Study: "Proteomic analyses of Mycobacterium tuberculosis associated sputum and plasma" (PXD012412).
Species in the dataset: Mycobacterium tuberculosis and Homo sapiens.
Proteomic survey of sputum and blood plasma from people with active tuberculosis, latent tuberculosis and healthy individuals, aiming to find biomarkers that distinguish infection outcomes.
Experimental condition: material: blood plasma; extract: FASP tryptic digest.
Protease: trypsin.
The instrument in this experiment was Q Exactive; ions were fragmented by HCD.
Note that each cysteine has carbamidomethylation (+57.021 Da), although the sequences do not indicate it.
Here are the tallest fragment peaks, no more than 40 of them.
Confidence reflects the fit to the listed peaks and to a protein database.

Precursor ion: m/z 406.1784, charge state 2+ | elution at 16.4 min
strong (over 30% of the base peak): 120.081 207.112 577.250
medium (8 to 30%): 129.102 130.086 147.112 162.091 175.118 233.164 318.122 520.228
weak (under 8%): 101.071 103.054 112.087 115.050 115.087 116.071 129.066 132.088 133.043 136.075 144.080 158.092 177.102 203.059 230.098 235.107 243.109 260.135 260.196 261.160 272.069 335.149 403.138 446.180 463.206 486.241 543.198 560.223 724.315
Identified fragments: 175.12 y1; 335.15 y2; 463.21 y3; 520.23 y4; 577.25 y5; 724.32 y6; 235.11 b2; 158.09 y1-NH3; 318.12 y2-NH3; 446.18 y3-NH3; 560.22 y5-NH3; 207.11 a2; 115.05 int(GG); 243.11 int(GGQ); 403.14 int(GGQC); 101.07 Imm-Q; 112.09 Imm-R-NH3; 120.08 Imm-F; 133.04 Imm-C(cam)
Proposed sequence: SFGGQCR, probability 99%
Molecular formula: C32H50N12O11S
Mass error: -2.5 ppm
Explained intensity: 74%
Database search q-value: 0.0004
Observed mass: 810.342 Da
Order not shown by the fragments: none